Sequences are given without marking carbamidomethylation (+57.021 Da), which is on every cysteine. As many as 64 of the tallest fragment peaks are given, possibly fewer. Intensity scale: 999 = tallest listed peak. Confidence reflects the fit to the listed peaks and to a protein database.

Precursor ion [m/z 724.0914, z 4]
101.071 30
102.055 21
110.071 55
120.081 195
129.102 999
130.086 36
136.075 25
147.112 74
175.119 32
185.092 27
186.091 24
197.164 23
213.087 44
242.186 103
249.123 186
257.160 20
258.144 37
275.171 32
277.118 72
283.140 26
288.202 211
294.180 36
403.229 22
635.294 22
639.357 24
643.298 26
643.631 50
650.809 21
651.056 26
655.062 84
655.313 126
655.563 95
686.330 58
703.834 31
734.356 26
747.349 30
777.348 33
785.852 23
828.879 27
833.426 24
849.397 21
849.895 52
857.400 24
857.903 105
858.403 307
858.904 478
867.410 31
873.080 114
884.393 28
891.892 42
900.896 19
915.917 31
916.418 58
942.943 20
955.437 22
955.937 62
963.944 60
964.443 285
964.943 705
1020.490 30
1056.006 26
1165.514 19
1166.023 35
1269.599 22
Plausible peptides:
- FEPGQSHAGVVQYSHNQMQEHVDLR (confidence 0.90)
Theoretical neutral mass: 2892.3362 Da | Share of listed intensity explained: 27% | Backbone bonds with an ion: 11 of 24 | Precursor neutral mass: 2892.336 Da | Order taken from the database: F1-E2, P3-H7, G9-Q12, N16-E20, H21-V22
Marked peaks: {"y2": 288.202, "imm(F)": 120.081, "a2": 249.123, "y23^4+i": 655.313, "y23^3": 873.080, "y23^4+2i": 655.563, "y23^4": 655.062, "b2": 277.118, "imm(H)": 110.071, "y1": 175.119, "y11^2": 703.834, "y12^2": 747.349, "y17^2": 1020.490, "imm(Q)": 101.071, "y14-NH3^2": 884.393, "y13^2": 828.879, "y18^2": 1056.006, "internal PGQ": 283.140, "imm(Y)": 136.075, "y5": 639.357, "y3": 403.229, "y10": 1269.599, "imm(E)": 102.055}

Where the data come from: The proteins underwent trypsin digestion. Which instrument? Q Exactive HF-X.